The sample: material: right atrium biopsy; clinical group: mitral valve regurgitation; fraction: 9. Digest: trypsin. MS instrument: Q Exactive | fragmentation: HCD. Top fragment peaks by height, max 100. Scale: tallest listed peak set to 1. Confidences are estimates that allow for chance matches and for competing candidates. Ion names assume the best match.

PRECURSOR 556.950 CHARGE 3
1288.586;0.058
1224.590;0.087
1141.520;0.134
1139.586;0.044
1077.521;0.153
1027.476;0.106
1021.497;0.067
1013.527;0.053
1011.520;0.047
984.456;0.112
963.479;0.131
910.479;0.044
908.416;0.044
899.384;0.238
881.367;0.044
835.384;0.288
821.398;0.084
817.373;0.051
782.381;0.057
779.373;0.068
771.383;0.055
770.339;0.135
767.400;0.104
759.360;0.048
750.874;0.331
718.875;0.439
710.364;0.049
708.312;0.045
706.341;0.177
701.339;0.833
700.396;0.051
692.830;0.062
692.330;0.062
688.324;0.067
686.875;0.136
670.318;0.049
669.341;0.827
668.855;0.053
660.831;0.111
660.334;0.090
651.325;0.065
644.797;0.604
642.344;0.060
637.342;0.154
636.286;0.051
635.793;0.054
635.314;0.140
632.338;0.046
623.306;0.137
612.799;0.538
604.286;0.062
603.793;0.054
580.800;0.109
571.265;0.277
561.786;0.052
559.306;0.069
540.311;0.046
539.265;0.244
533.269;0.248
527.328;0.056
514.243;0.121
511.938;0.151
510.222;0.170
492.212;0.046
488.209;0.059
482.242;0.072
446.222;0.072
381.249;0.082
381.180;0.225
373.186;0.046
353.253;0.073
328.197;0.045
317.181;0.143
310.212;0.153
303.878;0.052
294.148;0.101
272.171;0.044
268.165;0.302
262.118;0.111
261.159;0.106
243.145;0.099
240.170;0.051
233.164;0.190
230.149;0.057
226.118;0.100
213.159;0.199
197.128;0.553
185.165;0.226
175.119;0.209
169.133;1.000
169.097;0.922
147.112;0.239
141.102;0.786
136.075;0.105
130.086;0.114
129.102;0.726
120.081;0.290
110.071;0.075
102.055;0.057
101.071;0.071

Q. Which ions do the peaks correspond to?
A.
ion	m/z
immonium E	102.055
immonium F	120.081
y(1)-H2O+	129.102
y(1)-NH3+	130.086
a(2)+	141.102
y(1)+	147.112
b(2)+	169.097
y(2)-CH4SO+	230.149
a(3)+	240.170
b(3)+	268.165
y(2)+	294.148
PVL internal	310.212
y(3)-CH4SO+	317.181
a(4)+	353.253
y(3)+	381.180
b(4)+	381.249
y(4)-CH4SO+	446.222
y(8)-CH4SO++	482.242
y(4)-H2O+	492.212
y(4)+	510.222
y(8)++	514.243
y(13)+++	533.269
y(9)-CH4SO++	539.265
y(5)-CH4SO+	559.306
y(9)++	571.265
y(10)-CH4SO++	612.799
y(5)+	623.306
y(10)-H2O++	635.793
y(10)-NH3++	636.286
y(10)++	644.797
y(11)-CH4SO++	669.341
y(11)-H2O++	692.330
y(11)-NH3++	692.830
y(11)++	701.339
y(6)-CH4SO+	706.341
y(12)-CH4SO++	718.875
y(12)++	750.874
y(6)+	770.339
y(7)-CH4SO+	835.384
y(7)-H2O+	881.367
y(7)+	899.384
y(8)-CH4SO+	963.479
y(8)+	1027.476
y(9)-CH4SO+	1077.521
y(9)+	1141.520
y(10)-CH4SO+	1224.590
y(10)+	1288.586

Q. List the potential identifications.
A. APVLFNKEM(ox)IESM(ox)K (prob. 0.99)